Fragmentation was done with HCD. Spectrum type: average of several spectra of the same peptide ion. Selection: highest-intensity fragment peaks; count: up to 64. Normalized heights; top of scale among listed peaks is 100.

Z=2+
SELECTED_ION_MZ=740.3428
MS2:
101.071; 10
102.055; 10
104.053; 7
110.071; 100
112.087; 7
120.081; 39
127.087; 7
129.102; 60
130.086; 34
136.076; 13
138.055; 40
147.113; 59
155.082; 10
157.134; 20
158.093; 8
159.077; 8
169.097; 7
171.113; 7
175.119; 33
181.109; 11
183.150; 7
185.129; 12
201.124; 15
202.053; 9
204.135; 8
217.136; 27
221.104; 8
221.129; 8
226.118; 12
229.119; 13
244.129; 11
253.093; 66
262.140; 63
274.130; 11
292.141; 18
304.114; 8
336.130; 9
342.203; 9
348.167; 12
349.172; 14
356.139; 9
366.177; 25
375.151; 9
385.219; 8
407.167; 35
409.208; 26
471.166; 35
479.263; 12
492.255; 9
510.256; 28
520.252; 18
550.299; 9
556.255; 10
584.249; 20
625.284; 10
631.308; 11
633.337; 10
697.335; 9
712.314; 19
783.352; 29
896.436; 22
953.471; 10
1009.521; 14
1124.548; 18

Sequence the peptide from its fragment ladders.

The neutral mass calculated from the precursor m/z 740.3428 and charge 2+ is 1478.671 Da.

The y ladder begins at 19.018 (water plus a proton) and is read from the C-terminus:
y1 147.113: +128.095 = K
y2 262.140: +115.027 = D
y3 409.208: +147.068 = F
y4 510.256: +101.048 = T
y5 625.284: +115.028 = D
y6 712.314: +87.030 = S
y7 783.352: +71.038 = A
y8 896.436: +113.084 = L/I
y9 1009.521: +113.085 = L/I
y10 1124.548: +115.027 = D
Remainder from the last y ion to MH+: 355.13 = residues not identified by this step

Take a proton (1.007) as the start and read the b series from the N-terminus:
b(n) 356.139: +355.132 = residues not identified by this step
b(n) 471.166: +115.027 = D
b(n) 584.249: +113.083 = L/I
b(n) 697.335: +113.086 = L/I

These steps get as far as (355.132 Da)DLLASDTFDK, leaving the gaps open. Any L could be I.

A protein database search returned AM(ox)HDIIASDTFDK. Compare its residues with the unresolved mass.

355.132: AM(ox)H, 355.131 by calculation
Calculated mass 1478.671 Da; observed 1478.671 Da.

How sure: secure, 99%
Labelled peaks: 104.053 [immonium M] | 110.071 [immonium H] | 120.081 [immonium F] | 129.102 [y1-H2O] | 130.086 [y1-NH3] | 147.113 [y1] | 155.082 [b2-CH4SO] | 157.134 [int(IA-CO)] | 159.077 [int(AS)] | 185.129 [int(IA)] | 201.124 [int(DI-CO)] | 229.119 [int(DI)] | 244.129 [y2-H2O] | 253.093 [int(HD)] | 262.140 [y2] | 292.141 [b3-CH4SO] | 304.114 [int(SDT)] | 342.203 [int(DII)] | 349.172 [b6++] | 356.139 [b3] | 366.177 [int(HDI)] | 375.151 [int(ASDT)] | 407.167 [b4-CH4SO] | 409.208 [y3] | 471.166 [b4] | 479.263 [int(HDII)] | 510.256 [y4] | 520.252 [b5-CH4SO] | 556.255 [a5] | 584.249 [b5] | 625.284 [y5] | 631.308 [y11++] | 633.337 [b6-CH4SO] | 697.335 [b6] | 712.314 [y6] | 783.352 [y7] | 896.436 [y8] | 1009.521 [y9] | 1124.548 [y10]